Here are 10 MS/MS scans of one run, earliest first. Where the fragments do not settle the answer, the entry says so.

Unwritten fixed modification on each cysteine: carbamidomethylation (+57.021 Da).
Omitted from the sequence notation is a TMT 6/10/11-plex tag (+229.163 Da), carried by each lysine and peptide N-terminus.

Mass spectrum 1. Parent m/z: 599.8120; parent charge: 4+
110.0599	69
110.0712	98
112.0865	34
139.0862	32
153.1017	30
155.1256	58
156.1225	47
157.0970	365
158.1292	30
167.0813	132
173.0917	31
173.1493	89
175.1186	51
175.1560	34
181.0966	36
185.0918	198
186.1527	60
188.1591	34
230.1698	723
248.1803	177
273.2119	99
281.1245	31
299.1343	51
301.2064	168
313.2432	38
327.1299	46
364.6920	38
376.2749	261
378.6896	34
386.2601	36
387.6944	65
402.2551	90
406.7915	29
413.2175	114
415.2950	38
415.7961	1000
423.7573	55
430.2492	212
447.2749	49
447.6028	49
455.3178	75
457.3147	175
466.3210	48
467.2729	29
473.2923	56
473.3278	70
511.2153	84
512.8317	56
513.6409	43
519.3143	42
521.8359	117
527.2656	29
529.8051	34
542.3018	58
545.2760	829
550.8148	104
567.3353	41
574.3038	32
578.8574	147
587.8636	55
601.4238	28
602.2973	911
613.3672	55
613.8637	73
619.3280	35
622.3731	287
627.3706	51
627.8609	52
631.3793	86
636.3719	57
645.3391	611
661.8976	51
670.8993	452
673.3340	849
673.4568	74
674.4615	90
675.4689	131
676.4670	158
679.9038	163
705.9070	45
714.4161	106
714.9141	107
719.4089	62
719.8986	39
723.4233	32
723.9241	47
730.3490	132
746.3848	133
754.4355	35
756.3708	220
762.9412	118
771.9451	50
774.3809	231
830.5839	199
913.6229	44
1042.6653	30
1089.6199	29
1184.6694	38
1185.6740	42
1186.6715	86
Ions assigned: 376.2749 = y1 +K; 830.5839 = y3 +PK; 415.7961 = y3++; 301.2064 = b1 +A; 430.2492 = b2 +E; 545.2760 = b3 +D; 602.2973 = b4 +G; 673.3340 = b5 +A; 774.3809 = b6 +T; 913.6229 = y4-H3PO4; 457.3147 = y4-H3PO4++; 1042.6653 = y5-H3PO4; 521.8359 = y5-H3PO4++; 578.8574 = y6-H3PO4++; 619.3280 = y6-NH3++; 622.3731 = y7-H3PO4++; 670.8993 = y8-H3PO4++; 714.4161 = y9-H3PO4++; 762.9412 = y10-H3PO4++; 527.2656 = b3-H2O; 756.3708 = b6-H2O; 273.2119 = a1; 402.2551 = a2; 574.3038 = a4; 645.3391 = a5; 746.3848 = a6; 157.0970 = internal PS-CO; 167.0813 = internal PS-H2O; 173.0917 = internal AT; 185.0918 = internal PS; 281.1245 = internal PSN-H2O; 299.1343 = internal PSN; 455.3178 = internal PK; 230.1698 = cleaved tag; 714.9141 = y9-H3PO4++ M+1
Putative peptide: AEDGATPSPSNET[Phospho]PKK (0.98)
Modifications: phosphorylation on T13; Elemental formula: C91[13C]12H170N22[15N]3O37P; Precursor error: -2.2 ppm; Explained intensity: 70%; Neutral mass: 2395.219 Da

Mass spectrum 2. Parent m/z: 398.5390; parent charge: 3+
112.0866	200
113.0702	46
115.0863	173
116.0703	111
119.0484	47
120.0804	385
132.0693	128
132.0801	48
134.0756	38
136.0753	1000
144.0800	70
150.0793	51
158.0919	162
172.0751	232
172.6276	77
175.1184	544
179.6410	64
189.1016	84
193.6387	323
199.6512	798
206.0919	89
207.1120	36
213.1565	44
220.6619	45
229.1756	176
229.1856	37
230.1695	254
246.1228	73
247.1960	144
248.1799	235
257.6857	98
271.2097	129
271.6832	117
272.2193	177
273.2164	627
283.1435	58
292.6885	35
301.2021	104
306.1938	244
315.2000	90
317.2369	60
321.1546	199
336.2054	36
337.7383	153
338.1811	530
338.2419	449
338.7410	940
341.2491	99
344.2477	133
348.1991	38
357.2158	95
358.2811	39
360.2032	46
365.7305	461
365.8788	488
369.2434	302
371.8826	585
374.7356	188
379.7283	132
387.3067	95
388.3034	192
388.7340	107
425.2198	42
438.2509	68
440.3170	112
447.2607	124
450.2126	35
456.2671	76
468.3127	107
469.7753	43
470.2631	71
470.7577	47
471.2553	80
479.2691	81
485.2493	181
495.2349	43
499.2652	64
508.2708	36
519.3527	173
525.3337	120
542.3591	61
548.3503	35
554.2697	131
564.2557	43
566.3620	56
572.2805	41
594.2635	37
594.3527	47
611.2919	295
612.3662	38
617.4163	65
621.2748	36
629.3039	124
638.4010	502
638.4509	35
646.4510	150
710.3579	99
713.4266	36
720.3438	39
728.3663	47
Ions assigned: 175.1184 = y1 +R; 338.1811 = y2 +Y; 485.2493 = y3 +F; 193.6387 = b1++ +R; 542.3591 = b3 +VG; 271.6832 = b3++; 158.0919 = y1-NH3; 321.1546 = y2-NH3; 554.2697 = y4-H3PO4; 611.2919 = y5-H3PO4; 710.3579 = y6-H3PO4; 468.3127 = b2-NH3; 525.3337 = b3-NH3; 306.1938 = b4-H3PO4++; 379.7283 = b5-H3PO4++; 365.8788 = parent-H3PO4+++; 112.0866 = imm(R-NH3); 120.0804 = imm(F); 136.0753 = imm(Y); 230.1695 = cleaved tag
Putative peptide: RVGS[Phospho]FYR (0.95)
Modifications: phosphorylation on S4; Elemental formula: C48[13C]4H82N14[15N]O15P; Precursor error: -0.4 ppm; Explained intensity: 34%; Neutral mass: 1192.595 Da

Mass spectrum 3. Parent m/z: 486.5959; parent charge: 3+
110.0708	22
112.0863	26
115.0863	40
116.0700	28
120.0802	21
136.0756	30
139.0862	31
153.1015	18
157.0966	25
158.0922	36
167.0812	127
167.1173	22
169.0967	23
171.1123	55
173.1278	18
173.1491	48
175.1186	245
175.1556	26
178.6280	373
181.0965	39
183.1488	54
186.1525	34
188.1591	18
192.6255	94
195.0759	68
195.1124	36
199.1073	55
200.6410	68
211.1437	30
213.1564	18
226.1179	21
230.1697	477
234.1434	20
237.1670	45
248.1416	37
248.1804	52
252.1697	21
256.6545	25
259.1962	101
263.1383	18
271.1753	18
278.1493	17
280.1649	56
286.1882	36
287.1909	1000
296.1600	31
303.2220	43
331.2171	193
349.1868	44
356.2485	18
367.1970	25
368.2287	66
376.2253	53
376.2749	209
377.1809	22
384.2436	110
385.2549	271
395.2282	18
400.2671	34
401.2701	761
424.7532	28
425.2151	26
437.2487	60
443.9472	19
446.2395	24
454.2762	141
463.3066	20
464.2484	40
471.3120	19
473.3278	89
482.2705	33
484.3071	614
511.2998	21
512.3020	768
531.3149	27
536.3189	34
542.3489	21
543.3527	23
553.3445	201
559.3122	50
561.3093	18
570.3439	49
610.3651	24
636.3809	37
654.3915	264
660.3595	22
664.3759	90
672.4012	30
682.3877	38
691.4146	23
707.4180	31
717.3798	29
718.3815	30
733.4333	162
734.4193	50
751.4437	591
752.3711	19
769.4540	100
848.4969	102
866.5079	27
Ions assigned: 175.1186 = y1 +R; 385.2549 = y3 +PI; 752.3711 = y6 +TVS[Phospho]; 425.2151 = y7++ +P; 287.1909 = b1 +G; 384.2436 = b2 +P; 512.3020 = b3 +Q; 158.0922 = y1-NH3; 271.1753 = y2-NH3; 368.2287 = y3-NH3; 454.2762 = y4-H3PO4; 553.3445 = y5-H3PO4; 654.3915 = y6-H3PO4; 751.4437 = y7-H3PO4; 376.2253 = y7-H3PO4++; 848.4969 = y8-H3PO4; 424.7532 = y8-H3PO4++; 259.1962 = a1; 356.2485 = a2; 484.3071 = a3; 167.1173 = internal PP-CO; 171.1123 = internal PT-CO; 181.0965 = internal PT-H2O; 183.1488 = internal PI-CO; 195.1124 = internal PP; 199.1073 = internal PT; 211.1437 = internal PI; 226.1179 = internal PQ; 278.1493 = internal PPT-H2O; 296.1600 = internal PPT; 395.2282 = internal PPTV; 112.0863 = imm(R-NH3); 230.1697 = cleaved tag
Putative peptide: GPQPPTVS[Phospho]PIR (0.98)
Modifications: phosphorylation on S8; Elemental formula: C59[13C]4H106N16[15N]O20P; Precursor error: +1.1 ppm; Explained intensity: 58%; Neutral mass: 1456.766 Da

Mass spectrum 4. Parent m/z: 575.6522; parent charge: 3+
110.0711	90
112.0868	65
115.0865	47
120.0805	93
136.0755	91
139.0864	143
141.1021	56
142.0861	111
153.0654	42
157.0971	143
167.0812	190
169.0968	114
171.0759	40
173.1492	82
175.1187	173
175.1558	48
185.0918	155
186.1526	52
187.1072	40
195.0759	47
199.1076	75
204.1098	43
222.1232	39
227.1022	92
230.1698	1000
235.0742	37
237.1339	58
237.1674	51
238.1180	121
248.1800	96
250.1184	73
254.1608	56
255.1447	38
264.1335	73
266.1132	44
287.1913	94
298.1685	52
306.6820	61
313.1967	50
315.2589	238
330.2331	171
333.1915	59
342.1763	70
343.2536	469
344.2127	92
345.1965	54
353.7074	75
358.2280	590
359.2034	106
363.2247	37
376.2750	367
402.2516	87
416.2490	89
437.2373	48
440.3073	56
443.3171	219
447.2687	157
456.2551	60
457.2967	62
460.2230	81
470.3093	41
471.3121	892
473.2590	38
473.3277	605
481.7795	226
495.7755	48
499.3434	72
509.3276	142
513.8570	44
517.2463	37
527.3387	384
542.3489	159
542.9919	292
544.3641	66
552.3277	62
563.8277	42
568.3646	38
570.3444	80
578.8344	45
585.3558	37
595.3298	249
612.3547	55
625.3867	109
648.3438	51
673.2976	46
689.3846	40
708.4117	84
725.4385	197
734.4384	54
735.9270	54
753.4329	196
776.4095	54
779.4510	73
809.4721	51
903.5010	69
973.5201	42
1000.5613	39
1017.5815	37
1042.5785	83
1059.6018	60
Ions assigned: 175.1187 = y1 +R; 359.2034 = y3 +PS; 612.3547 = y5 +PR; 306.6820 = y5++; 725.4385 = y6 +L; 363.2247 = y6++; 447.2687 = y8++ +PA; 287.1913 = b1 +G; 358.2280 = b2 +A; 471.3121 = b3 +L; 568.3646 = b4 +P; 342.1763 = y3-NH3; 595.3298 = y5-NH3; 298.1685 = y5-NH3++; 708.4117 = y6-NH3; 779.4510 = y7-NH3; 481.7795 = y9-H3PO4++; 1059.6018 = y10-H3PO4; 578.8344 = y11-H3PO4++; 734.4384 = b6-H3PO4; 330.2331 = a2; 443.3171 = a3; 542.9919 = parent-H3PO4+++; 112.0868 = imm(R-NH3); 230.1698 = cleaved tag
Putative peptide: GALPPS[Phospho]PALPRPSR (0.99)
Modifications: phosphorylation on S6; Elemental formula: C71[13C]4H127N21[15N]O22P; Precursor error: +0.6 ppm; Explained intensity: 42%; Neutral mass: 1723.935 Da

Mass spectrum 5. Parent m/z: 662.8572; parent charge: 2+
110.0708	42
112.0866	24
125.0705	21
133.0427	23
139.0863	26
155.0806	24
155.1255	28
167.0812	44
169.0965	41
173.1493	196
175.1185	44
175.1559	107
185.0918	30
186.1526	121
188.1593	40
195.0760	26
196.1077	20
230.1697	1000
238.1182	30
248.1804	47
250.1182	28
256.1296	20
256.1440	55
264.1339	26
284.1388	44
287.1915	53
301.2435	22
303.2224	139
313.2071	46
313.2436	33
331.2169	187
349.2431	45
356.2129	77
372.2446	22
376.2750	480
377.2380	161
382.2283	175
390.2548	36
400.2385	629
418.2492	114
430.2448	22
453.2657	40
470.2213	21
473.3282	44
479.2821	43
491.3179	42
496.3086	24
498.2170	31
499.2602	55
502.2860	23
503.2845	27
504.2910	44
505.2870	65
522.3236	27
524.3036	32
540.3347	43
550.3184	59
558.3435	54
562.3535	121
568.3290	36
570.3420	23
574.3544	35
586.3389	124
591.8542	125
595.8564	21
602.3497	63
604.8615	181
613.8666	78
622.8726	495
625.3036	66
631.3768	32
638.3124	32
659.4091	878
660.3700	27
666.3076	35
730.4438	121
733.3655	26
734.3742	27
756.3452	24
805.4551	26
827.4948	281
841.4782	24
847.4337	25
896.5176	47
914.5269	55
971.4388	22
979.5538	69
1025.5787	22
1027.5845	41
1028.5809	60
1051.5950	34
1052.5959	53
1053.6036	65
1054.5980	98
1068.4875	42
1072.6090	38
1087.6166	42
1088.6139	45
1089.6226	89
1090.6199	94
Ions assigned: 376.2750 = y1 +K; 562.3535 = y2 +W; 659.4091 = y3 +P; 730.4438 = y4 +A; 827.4948 = y5 +P; 331.2169 = b1 +T; 498.2170 = b2 +S[Phospho]; 666.3076 = b4 +PA; 896.5176 = y6-H3PO4; 400.2385 = b2-H3PO4; 568.3290 = b4-H3PO4; 303.2224 = a1; 470.2213 = a2; 638.3124 = a4; 613.8666 = parent-H3PO4++; 230.1697 = cleaved tag
Putative peptide: TS[Phospho]PAPWK (0.98)
Modifications: phosphorylation on S2; Elemental formula: C53[13C]8H96N11[15N]2O17P; Precursor error: +0.3 ppm; Explained intensity: 46%; Neutral mass: 1323.700 Da

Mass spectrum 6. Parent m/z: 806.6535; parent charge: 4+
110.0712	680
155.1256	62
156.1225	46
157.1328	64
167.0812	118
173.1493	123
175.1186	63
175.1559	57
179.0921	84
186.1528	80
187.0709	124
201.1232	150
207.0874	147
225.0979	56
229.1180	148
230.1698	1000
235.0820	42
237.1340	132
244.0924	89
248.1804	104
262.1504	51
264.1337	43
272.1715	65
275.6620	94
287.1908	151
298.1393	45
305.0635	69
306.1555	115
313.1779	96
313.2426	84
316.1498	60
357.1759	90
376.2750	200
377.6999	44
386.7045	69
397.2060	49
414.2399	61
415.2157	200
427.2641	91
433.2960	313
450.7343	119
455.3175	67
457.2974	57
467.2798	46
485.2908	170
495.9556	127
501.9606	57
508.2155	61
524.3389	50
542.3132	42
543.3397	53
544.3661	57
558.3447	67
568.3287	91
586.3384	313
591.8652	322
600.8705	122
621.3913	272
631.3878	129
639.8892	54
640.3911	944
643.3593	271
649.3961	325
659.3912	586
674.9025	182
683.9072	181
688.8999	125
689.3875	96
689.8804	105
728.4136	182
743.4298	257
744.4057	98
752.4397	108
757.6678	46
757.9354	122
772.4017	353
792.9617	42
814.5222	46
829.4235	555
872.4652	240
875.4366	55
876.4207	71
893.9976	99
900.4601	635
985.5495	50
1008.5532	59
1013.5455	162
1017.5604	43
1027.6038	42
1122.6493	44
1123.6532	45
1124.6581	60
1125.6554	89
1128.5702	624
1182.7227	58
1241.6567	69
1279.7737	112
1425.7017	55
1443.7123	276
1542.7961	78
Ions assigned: 376.2750 = y1 +K; 433.2960 = y2 +G; 659.3912 = y4 +PE; 287.1908 = b1 +G; 485.2908 = b3 +PT; 586.3384 = b4 +T; 643.3593 = b5 +G; 772.4017 = b6 +E; 829.4235 = b7 +G; 900.4601 = b8 +A; 1013.5455 = b9 +L; 1128.5702 = b10 +D; 1241.6567 = b11 +L; 1443.7123 = b13 +SD; 728.4136 = y5-H3PO4; 543.3397 = y6-H3PO4++; 1182.7227 = y7-H3PO4; 591.8652 = y7-H3PO4++; 1279.7737 = y8-H3PO4; 640.3911 = y8-H3PO4++; 467.2798 = b3-H2O; 568.3287 = b4-H2O; 1425.7017 = b13-H2O; 457.2974 = a3; 558.3447 = a4; 744.4057 = a6; 872.4652 = a8; 985.5495 = a9; 187.0709 = internal GE; 201.1232 = internal LS; 229.1180 = internal LD; 237.1340 = internal VH; 244.0924 = internal GEG; 298.1393 = internal DLS-H2O; 305.0635 = internal HS[Phospho]; 316.1498 = internal DLS; 357.1759 = internal PTTG; 415.2157 = internal LSDV; 455.3175 = internal PK; 110.0712 = imm(H); 230.1698 = cleaved tag
Putative peptide: GPTTGEGALDLSDVHS[Phospho]PPKS[Phospho]PEGK (0.50); GPTTGEGALDLS[Phospho]DVHSPPKS[Phospho]PEGK (0.50)
The doubt is over which residue is modified.
Neutral mass: 3222.585 Da

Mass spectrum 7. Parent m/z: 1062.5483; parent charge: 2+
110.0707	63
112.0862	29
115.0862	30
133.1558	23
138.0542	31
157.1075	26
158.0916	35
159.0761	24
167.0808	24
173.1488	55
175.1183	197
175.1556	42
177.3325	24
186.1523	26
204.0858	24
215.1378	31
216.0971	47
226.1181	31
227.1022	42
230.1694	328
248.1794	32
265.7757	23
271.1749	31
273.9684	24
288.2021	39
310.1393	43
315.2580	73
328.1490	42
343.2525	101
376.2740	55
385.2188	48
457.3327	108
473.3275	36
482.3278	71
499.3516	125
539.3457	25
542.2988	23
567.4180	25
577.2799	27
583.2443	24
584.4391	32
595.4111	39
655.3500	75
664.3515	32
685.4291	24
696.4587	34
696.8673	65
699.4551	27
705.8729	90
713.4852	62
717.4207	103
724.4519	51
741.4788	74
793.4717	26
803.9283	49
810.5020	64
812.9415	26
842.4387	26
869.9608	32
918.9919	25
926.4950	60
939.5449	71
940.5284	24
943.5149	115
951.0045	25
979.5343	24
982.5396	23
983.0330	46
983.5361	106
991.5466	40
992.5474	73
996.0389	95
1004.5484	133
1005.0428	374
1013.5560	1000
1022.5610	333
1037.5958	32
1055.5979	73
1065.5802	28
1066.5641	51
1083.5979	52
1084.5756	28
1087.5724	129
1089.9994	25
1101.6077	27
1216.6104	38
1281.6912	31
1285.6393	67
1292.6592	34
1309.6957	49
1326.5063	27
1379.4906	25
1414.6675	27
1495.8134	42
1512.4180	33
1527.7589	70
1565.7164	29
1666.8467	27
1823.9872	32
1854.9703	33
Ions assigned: 175.1183 = y1 +R; 288.2021 = y2 +L; 717.4207 = y6; 943.5149 = y8 +PE; 1087.5724 = y10 +GS; 1216.6104 = y11 +E; 343.2525 = b1 +L; 499.3516 = b2 +R; 741.4788 = b4 +LE; 157.1075 = y1-H2O; 158.0916 = y1-NH3; 271.1749 = y2-NH3; 385.2188 = y3-NH3; 926.4950 = y8-NH3; 1285.6393 = y12-H3PO4; 1414.6675 = y13-H3PO4; 1527.7589 = y14-H3PO4; 842.4387 = y15-H3PO4++; 482.3278 = b2-NH3; 595.4111 = b3-NH3; 724.4519 = b4-NH3; 810.5020 = b5-H3PO4; 939.5449 = b6-H3PO4; 1083.5979 = b8-H3PO4; 542.2988 = b8-H3PO4++; 1309.6957 = b10-H3PO4; 655.3500 = b10-H3PO4++; 705.8729 = b11-H3PO4++; 812.9415 = b13-H3PO4++; 869.9608 = b14-H3PO4++; 315.2580 = a1; 584.4391 = a3; 713.4852 = a4; 1013.5560 = parent-H3PO4++; 215.1378 = internal TL; 216.0971 = internal TN; 227.1022 = internal PE; 310.1393 = internal PET-H2O; 328.1490 = internal PET; 112.0862 = imm(R-NH3); 230.1694 = cleaved tag
Putative peptide: LRLES[Phospho]EGSPETLTNLR (0.98)
Modifications: phosphorylation on S5; Elemental formula: C84[13C]4H152N24[15N]O33P; Precursor error: -0.3 ppm; Explained intensity: 56%; Neutral mass: 2123.082 Da

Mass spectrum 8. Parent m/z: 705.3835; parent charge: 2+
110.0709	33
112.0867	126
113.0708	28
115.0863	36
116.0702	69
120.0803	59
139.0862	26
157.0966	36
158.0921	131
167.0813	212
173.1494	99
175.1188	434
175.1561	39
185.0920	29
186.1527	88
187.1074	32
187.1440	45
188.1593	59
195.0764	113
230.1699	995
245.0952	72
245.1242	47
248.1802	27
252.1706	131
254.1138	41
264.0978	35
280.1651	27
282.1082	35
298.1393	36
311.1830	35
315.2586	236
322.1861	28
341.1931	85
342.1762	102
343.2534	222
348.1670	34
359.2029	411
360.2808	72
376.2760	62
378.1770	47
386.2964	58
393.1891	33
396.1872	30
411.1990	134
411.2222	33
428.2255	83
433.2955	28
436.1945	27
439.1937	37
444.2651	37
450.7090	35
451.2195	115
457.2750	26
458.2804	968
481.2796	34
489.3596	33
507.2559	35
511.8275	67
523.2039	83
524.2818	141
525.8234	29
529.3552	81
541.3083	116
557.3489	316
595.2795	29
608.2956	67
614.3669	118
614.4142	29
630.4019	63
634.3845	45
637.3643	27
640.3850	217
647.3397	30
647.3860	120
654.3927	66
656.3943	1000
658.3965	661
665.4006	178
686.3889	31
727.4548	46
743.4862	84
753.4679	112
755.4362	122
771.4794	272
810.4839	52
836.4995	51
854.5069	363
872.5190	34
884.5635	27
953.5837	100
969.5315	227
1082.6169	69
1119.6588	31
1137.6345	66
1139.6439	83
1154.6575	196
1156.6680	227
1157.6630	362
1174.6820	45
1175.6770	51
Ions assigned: 175.1188 = y1 +R; 359.2029 = y3 +PS; 343.2534 = b1 +L; 458.2804 = b2 +D; 557.3489 = b3 +V; 658.3965 = b4 +T; 771.4794 = b5 +I; 884.5635 = b6 +L; 158.0921 = y1-NH3; 245.1242 = y2-NH3; 341.1931 = y3-H2O; 342.1762 = y3-NH3; 428.2255 = y4-H3PO4; 541.3083 = y5-H3PO4; 654.3927 = y6-H3PO4; 755.4362 = y7-H3PO4; 854.5069 = y8-H3PO4; 969.5315 = y9-H3PO4; 640.3850 = b4-H2O; 753.4679 = b5-H2O; 953.5837 = b7-H3PO4; 315.2586 = a1; 529.3552 = a3; 630.4019 = a4; 743.4862 = a5; 656.3943 = parent-H3PO4++; 157.0966 = internal PS-CO; 167.0813 = internal PS-H2O; 185.0920 = internal PS; 112.0867 = imm(R-NH3); 230.1699 = cleaved tag
Putative peptide: LDVTILS[Phospho]PSR (0.99)
Modifications: phosphorylation on S7; Elemental formula: C56[13C]4H106N14[15N]O21P; Precursor error: -0.4 ppm; Explained intensity: 64%; Neutral mass: 1408.752 Da

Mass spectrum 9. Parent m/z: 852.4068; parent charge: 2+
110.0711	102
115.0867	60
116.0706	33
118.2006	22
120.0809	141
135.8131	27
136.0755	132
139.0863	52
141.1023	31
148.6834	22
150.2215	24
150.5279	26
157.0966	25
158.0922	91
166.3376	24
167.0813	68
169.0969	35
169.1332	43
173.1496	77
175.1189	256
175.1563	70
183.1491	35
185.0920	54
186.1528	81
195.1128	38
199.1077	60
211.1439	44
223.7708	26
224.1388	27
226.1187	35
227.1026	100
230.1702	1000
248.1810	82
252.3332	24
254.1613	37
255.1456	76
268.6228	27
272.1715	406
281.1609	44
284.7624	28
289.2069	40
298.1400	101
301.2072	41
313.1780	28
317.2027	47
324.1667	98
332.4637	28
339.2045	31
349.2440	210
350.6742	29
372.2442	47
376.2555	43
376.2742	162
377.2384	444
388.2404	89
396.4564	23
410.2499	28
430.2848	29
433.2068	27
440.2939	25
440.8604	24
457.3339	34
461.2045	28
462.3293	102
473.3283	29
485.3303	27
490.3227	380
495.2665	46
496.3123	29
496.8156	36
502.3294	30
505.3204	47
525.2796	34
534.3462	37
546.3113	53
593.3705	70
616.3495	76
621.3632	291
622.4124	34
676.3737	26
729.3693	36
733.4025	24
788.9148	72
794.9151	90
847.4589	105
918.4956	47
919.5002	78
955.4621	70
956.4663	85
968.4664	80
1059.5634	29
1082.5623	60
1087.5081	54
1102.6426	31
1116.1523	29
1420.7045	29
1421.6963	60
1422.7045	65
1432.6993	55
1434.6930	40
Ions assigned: 175.1189 = y1 +R; 272.1715 = y2 +P; 377.2384 = b1 +F; 490.3227 = b2 +L; 621.3632 = b3 +M; 847.4589 = b5 +PE; 918.4956 = b6 +A; 158.0922 = y1-NH3; 254.1613 = y2-H2O; 255.1456 = y2-NH3; 525.2796 = y5-H3PO4; 349.2440 = a1; 462.3293 = a2; 593.3705 = a3; 298.1400 = internal PEA; 461.2045 = internal PEAY; 120.0809 = imm(F); 136.0755 = imm(Y); 230.1702 = cleaved tag
Putative peptide: FLMPEAYPSS[Phospho]PR (0.90); FLMPEAYPS[Phospho]SPR (0.05)
The doubt is over which residue is modified.
Modifications: phosphorylation on S10; Elemental formula: C72[13C]4H116N16[15N]O23PS; Precursor error: -0.1 ppm; Explained intensity: 51%; Neutral mass: 1702.799 Da

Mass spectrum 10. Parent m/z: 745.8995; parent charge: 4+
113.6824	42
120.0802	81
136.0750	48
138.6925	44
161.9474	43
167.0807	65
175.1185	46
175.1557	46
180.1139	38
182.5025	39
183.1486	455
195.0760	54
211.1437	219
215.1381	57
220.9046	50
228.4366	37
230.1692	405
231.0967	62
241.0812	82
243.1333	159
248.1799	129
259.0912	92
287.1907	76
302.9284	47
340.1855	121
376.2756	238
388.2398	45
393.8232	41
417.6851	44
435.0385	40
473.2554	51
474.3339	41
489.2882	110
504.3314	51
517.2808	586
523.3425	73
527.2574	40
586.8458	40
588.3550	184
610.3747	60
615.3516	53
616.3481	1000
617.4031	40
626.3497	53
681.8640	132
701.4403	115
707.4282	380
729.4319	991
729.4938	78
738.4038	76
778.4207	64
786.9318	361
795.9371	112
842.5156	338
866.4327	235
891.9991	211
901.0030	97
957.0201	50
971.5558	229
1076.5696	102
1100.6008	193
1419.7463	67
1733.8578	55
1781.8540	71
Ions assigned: 376.2756 = y1 +K; 523.3425 = y2 +F; 610.3747 = y3 +S; 707.4282 = y4 +P; 287.1907 = b1 +G; 388.2398 = b2 +T; 517.2808 = b3 +E; 616.3481 = b4 +V; 729.4319 = b5 +L; 842.5156 = b6 +L; 971.5558 = b7 +E; 1100.6008 = b8 +E; 681.8640 = y10-H3PO4++; 738.4038 = y11-H3PO4++; 786.9318 = y12-H3PO4++; 891.9991 = y14-H3PO4++; 489.2882 = a3; 588.3550 = a4; 701.4403 = a5; 183.1486 = internal PL-CO; 211.1437 = internal PL; 215.1381 = internal LE-CO; 231.0967 = internal TE; 241.0812 = internal EE-H2O; 243.1333 = internal LE; 259.0912 = internal EE; 340.1855 = internal EPL; 120.0802 = imm(F); 230.1692 = cleaved tag
Putative peptide: GTEVLLEEPLPLETARES[Phospho]PSFK (0.85); GTEVLLEEPLPLET[Phospho]ARESPSFK (0.15)
The doubt is over which residue is modified.
Modifications: phosphorylation on S18; Elemental formula: C125[13C]8H217N28[15N]2O44P; Precursor error: +2.6 ppm; Explained intensity: 77%; Neutral mass: 2979.569 Da

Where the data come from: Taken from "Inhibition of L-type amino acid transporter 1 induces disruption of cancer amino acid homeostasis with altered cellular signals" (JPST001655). Taxonomy: Homo sapiens. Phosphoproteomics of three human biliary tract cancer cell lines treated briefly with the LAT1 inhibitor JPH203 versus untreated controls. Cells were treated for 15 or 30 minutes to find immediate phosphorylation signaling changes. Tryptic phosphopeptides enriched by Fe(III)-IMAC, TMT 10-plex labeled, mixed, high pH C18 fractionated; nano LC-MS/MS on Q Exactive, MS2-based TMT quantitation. Recorded for this sample: material: biliary tract cancer cells; strain: KKU-100; time: 15 min; extract: Fe(III)-IMAC phosphopeptide enrichment. Digestion enzyme: trypsin. Run on Q Exactive.